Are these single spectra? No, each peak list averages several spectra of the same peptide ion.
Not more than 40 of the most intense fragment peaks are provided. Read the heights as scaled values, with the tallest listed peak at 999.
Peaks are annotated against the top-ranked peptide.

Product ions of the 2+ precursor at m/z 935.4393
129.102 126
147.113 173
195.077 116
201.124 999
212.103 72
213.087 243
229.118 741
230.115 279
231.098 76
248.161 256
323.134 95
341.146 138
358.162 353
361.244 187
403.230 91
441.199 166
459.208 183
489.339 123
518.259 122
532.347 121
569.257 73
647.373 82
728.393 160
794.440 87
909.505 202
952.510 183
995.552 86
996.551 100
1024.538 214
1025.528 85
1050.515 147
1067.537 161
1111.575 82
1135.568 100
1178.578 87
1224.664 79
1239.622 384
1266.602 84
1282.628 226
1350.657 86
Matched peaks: y(1) +K = 147.113; y(2) +T = 248.161; y(3) +L = 361.244; y(4) +K = 489.339; y(8) = 909.505; b(2) +DL = 229.118; b(3) +E = 358.162; b(4) +T = 459.208; y(1)-H2O = 129.102; y(9)-H2O = 1050.515; y(10)-H2O = 1178.578; b(4)-H2O = 441.199; b(5)-H2O = 569.257; a(2) = 201.124; int(TQ-H2O) = 212.103; int(ET-H2O) = 213.087; int(TQ) = 230.115; int(ET) = 231.098
Leading candidate: DLETQSQD[Carboxy]GTFDKLTK, 99%
Modifications: carboxylation on D8
Chemical formula: C78H124N20O33
Calculated monoisotopic mass: 1868.8640 Da
Intensity explained: 61%
Cleavages seen: 8 of 15
Protein match: Small ribosomal subunit protein uS2 (rpsB, P0A7V0)
Stretches of unproven order: D1-L2, Q5-D8, G9-D12

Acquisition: The sample was sourced from Escherichia coli. Fragmented by HCD.